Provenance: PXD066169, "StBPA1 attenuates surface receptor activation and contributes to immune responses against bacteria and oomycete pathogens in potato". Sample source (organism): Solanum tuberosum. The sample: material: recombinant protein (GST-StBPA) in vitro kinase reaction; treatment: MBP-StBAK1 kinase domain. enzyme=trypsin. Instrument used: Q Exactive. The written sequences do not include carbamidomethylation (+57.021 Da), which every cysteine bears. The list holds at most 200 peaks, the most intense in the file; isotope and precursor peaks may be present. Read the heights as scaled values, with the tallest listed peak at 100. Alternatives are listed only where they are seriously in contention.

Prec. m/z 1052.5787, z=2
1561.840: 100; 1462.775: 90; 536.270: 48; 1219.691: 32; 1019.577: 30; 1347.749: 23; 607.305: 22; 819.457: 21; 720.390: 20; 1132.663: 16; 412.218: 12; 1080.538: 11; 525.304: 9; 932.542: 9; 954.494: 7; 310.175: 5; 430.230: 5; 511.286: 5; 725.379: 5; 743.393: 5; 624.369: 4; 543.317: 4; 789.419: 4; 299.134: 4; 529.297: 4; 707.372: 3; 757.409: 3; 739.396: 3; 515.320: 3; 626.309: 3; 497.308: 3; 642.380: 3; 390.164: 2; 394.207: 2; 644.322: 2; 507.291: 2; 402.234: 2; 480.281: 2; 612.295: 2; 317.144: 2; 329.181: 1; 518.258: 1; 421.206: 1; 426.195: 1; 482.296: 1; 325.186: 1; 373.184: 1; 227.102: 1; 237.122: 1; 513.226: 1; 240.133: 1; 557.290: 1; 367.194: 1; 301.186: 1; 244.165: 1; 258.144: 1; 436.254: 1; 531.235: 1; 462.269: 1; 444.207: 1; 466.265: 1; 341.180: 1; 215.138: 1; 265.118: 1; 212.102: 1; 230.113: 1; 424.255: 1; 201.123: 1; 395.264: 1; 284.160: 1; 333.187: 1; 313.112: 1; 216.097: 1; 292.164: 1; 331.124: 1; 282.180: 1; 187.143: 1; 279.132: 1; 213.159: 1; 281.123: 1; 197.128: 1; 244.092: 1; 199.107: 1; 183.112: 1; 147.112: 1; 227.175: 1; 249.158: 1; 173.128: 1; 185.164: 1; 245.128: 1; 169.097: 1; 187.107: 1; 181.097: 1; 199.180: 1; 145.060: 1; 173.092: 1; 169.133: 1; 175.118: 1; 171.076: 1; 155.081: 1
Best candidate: LSGATIVDQSISIVLAPEYK (confidence 0.99)
Elemental formula: C95H158N22O31
Monoisotopic mass: 2103.1463 Da
Mass error: -1.7 ppm
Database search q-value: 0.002
Interpreted peaks: int. SG = 145.060, y1 = 147.112, int. AT-H2O = 155.081, int. AP = 169.097, int. AT = 173.092, a2 = 173.128, b2-H2O = 183.112, int. IV-CO = 185.164, int. TI-CO = 187.143, int. TI-H2O = 197.128, int. PE-CO = 199.107, b2 = 201.123, int. GAT-H2O = 212.102, int. IV = 213.159, int. TI = 215.138, int. QS = 216.097, int. PE = 227.102, int. GAT = 230.113, b3-H2O = 240.133, int. DQ = 244.092, b3 = 258.144, int. LAP = 282.180, y2-H2O = 292.164, a4 = 301.186, y2 = 310.175, int. DQS-H2O = 313.112, int. SGAT = 317.144, b4 = 329.181, int. DQS = 331.124, int. PEY = 390.164, a5 = 402.234, b5-H2O = 412.218, y3-H2O = 421.206, b5 = 430.230, int. DQSI = 444.207, a6 = 515.320, y4-H2O = 518.258, b6-H2O = 525.304, y4 = 536.270, b6 = 543.317, y5 = 607.305, b7-H2O = 624.369, b7 = 642.380, y6 = 720.390, b8-H2O = 739.396, b8 = 757.409, y7 = 819.457, y8 = 932.542, b10-H2O = 954.494, y9 = 1019.577, y10 = 1132.663, y11 = 1219.691, y12 = 1347.749, y13 = 1462.775, y14 = 1561.840